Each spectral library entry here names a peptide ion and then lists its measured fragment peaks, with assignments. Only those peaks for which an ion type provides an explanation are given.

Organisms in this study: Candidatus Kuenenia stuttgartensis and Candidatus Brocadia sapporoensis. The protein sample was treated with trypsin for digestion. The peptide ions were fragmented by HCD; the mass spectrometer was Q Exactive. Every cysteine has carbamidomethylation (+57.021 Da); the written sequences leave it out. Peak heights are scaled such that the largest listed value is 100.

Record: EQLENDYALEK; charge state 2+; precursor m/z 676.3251
101.072	14	immonium Q
101.108	7	immonium K
102.056	24	a1
129.103	100	y1-H2O
130.087	27	y1-NH3
136.076	60	immonium Y
147.113	41	y1
240.099	23	b2-H2O
258.110	13	b2
258.144	11	y2-H2O
276.158	8	y2
353.185	8	b3-H2O
389.238	6	y3
460.277	7	y4
623.338	7	y5
852.408	9	y7
981.450	7	y8
ID confidence: 99%

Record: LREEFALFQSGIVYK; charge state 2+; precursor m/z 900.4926
129.103	100	y1-H2O
130.087	39	y1-NH3
136.076	55	immonium Y
147.113	59	y1
253.167	10	b2-NH3
258.146	11	int SGI
292.167	14	y2-H2O
310.177	70	y2
409.247	23	y3
528.282	10	b4
630.824	8	b11-H2O++
631.327	8	b11-H2O++ iso1
666.388	10	y6
746.394	17	b6
859.471	49	b7
978.546	8	a8
1006.540	28	b8
1278.652	62	b11
1363.740	37	a12
1391.740	27	b12
1462.812	27	a13
1490.813	20	b13
1653.870	6	b14
ID confidence: 99%

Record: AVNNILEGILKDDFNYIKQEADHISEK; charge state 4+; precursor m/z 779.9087
214.120	12	int VN
215.140	14	int LE-CO
228.135	16	int NI
229.094	100	int NN
242.187	16	int LK
243.134	17	int LE
258.145	10	y2-H2O
285.157	17	b3
300.157	35	int LEG
342.178	65	int NNI
363.189	64	y3
382.174	17	b4-NH3
399.200	17	b4
413.245	15	int ILEG
455.266	9	int NNIL
476.274	20	y4
512.287	12	b5
592.803	15	y10++
613.334	56	y5
728.361	13	y6
788.403	12	y20+++
799.399	24	y7
831.418	13	y21+++
861.435	8	y14++
869.112	20	y22+++
910.434	13	y8-H2O
928.440	31	y8
976.460	21	y16++
1038.488	19	y9-H2O
1039.477	30	y9-NH3
1040.499	32	y17++
1056.502	37	y9
1088.543	10	y18-NH3++
1097.050	29	y18++
1166.596	9	y10-H2O
1173.585	11	y20-NH3++
1182.103	26	y20++
1184.597	54	y10
1237.629	10	y21-H2O++
1246.629	20	y21++
1297.685	16	y11
1303.175	16	y22++
ID confidence: 99%

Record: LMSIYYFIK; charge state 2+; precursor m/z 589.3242
84.082	13	immonium K-NH3
86.097	100	immonium L/I
104.054	6	immonium M
120.081	25	immonium F
129.103	17	y1-H2O
130.087	6	y1-NH3
136.076	16	immonium Y
147.113	12	y1
173.129	7	int SI-CO
201.124	9	int SI
217.138	29	a2
233.166	4	int FI-CO
245.133	6	b2
260.198	6	y2
261.160	2	int FI
283.145	2	int YF-CO
299.141	4	int YY-CO
311.141	3	int YF
314.153	3	b3-H2O
327.136	8	int YY
346.177	2	int SIY-H2O
364.189	9	int SIY
407.267	6	y3
474.205	5	int YYF
527.254	4	int SIYY
570.333	4	y4
733.394	5	y5
933.509	5	y7
ID confidence: 99%

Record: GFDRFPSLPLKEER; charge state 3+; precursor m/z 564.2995
120.081	96	immonium F
158.092	8	y1-NH3
167.081	4	int PS-H2O
175.119	37	y1
177.102	22	a2
183.149	38	int LP-CO
185.092	5	int PS
205.097	7	b2
211.144	15	int LP
240.134	5	int KE-H2O
242.186	5	int LK
258.144	3	int KE
304.161	43	y2
339.238	3	int PLK
386.221	11	y6++
415.193	3	y3-H2O
433.203	21	y3
468.281	6	int PLKE
476.224	15	b4
544.271	6	y4-NH3
561.298	62	y4
595.297	8	a5
623.292	15	b5
657.356	4	y5-NH3
674.382	49	y5
754.407	8	y6-NH3
771.434	100	y6
779.382	18	a7
789.366	42	b7-H2O
807.376	41	b7
884.517	3	y7
892.465	50	a8
920.460	22	b8
971.549	4	y8
ID confidence: 99%